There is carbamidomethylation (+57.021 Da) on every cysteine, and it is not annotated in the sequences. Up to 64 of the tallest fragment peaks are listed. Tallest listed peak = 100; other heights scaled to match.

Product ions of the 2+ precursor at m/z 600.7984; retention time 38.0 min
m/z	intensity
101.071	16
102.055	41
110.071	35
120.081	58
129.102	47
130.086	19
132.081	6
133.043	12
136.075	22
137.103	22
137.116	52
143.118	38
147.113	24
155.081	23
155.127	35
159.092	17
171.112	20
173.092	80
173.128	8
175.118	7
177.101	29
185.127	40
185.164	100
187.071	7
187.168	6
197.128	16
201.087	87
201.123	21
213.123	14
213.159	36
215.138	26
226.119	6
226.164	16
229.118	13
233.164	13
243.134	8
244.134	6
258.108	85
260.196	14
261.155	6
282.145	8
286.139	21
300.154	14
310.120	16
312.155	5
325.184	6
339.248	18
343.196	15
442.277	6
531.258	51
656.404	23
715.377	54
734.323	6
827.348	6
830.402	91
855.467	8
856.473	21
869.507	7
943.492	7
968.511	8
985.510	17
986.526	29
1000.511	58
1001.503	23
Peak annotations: {"185.127": "y1", "531.258": "y4", "715.377": "y6", "830.402": "y7", "943.492": "y8", "1000.511": "y9", "201.087": "b2", "258.108": "b3", "173.092": "a2", "282.145": "int(EGL-18)", "286.139": "int(GLD)", "300.154": "int(EGL)", "102.055": "immonium E", "133.043": "immonium C(cam)"}
Top candidate: AEGLDLASCVR[Label:13C(6)15N(4)] - 99%
Mods: a heavy SILAC label on R11
Intensity explained: 39%
Cleavages seen: 6 of 10
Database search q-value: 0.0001
Protein: ATP-dependent RNA helicase DDX55 (DDX55, Q8NHQ9)
Location: 153-163
Taxon: Homo sapiens

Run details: Derived from Homo sapiens. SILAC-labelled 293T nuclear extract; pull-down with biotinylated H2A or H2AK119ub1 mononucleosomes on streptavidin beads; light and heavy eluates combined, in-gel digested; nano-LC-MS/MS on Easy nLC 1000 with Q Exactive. The peptides come from proteins digested with trypsin. Note that the data were acquired on Q Exactive with HCD fragmentation.